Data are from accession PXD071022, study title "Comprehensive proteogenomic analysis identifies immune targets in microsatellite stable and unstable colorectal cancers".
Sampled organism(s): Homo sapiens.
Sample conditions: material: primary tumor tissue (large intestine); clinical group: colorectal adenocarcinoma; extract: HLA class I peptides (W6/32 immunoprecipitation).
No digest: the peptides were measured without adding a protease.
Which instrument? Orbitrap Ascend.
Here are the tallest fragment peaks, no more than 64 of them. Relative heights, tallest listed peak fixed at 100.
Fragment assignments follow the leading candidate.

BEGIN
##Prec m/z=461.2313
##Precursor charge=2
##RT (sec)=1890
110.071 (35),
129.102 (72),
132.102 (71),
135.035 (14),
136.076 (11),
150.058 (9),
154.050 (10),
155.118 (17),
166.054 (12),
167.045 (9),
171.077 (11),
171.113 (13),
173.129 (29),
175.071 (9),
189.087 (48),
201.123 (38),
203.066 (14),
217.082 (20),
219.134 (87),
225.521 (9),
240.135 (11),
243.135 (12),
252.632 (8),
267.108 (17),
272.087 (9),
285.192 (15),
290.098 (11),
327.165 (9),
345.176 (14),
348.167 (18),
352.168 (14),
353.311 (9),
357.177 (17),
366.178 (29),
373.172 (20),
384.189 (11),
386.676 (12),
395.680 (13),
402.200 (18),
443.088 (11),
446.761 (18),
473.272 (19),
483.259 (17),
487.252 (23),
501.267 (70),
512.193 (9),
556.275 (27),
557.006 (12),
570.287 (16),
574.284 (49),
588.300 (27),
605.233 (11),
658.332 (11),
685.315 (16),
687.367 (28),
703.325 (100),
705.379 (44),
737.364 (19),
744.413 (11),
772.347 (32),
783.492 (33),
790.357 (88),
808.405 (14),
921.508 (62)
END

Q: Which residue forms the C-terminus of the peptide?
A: L/I = leucine or isoleucine.

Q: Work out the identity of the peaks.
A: 132.102: y1 +L, 219.134: y2 +S, 705.379: y7, 217.082: b2 +SE, 345.176: b3 +K, 402.200: b4 +G, 501.267: b5 +V, 588.300: b6 +S, 703.325: b7 +D, 352.168: b7++, 790.357: b8 +S, 395.680: b8++, 201.123: y2-H2O, 687.367: y7-H2O, 327.165: b3-H2O, 384.189: b4-H2O, 483.259: b5-H2O, 570.287: b6-H2O, 685.315: b7-H2O, 772.347: b8-H2O, 386.676: b8-H2O++, 189.087: a2, 473.272: a5, 175.071: internal SD-CO, 203.066: internal SD, 272.087: internal SDS-H2O, 285.192: internal KGV, 290.098: internal SDS

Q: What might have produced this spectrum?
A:
#1 SEKGVSDSL [firm]

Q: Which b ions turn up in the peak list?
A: b2, b3, b4, b5, b6, b7 and b8.

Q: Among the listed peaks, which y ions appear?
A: y1, y2 and y7.

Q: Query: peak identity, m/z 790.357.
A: m/z 790.357 is due to b8, that is, the first 8 residues (SEKGVSDS), charge 1+.